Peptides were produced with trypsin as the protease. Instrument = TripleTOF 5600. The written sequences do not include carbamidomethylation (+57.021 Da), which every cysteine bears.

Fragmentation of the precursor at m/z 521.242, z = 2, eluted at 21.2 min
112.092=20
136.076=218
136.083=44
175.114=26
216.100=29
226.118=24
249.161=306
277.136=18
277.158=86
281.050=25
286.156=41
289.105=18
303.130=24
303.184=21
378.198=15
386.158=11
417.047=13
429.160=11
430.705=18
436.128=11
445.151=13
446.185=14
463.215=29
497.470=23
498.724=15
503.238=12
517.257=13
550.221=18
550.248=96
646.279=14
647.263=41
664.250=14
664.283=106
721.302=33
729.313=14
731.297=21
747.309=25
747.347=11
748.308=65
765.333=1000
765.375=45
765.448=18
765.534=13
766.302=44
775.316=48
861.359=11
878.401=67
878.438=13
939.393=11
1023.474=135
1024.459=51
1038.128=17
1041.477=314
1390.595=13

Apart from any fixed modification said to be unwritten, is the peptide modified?
No.

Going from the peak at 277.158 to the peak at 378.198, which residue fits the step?
Taking the difference yields 101.040, in agreement with threonine (T), residue mass 101.048.

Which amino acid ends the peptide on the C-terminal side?
R = arginine.

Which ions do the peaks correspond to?
136.076 [immonium Y]; 216.100 [internal TN]; 249.161 [a2]; 277.158 [b2]; 286.156 [y2-NH3]; 303.130 [internal TNS]; 378.198 [b3]; 430.705 [y7-H2O(2+)]; 446.185 [y3-NH3]; 463.215 [y3]; 550.248 [y4]; 646.279 [y5-H2O]; 647.263 [y5-NH3]; 664.283 [y5]; 721.302 [b6-H2O]; 747.309 [y6-H2O]; 748.308 [y6-NH3]; 765.333 [y6]; 878.401 [y7]; 1041.477 [precursor]

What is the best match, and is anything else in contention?
YITNSCQR - 0.99

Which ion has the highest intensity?
The peak at m/z 765.333 is the ion y6, which here means the last 6 residues (TNSCQR), charge 1+.

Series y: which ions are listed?
y3, y4, y5, y6 and y7.

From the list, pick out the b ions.
b2 and b3.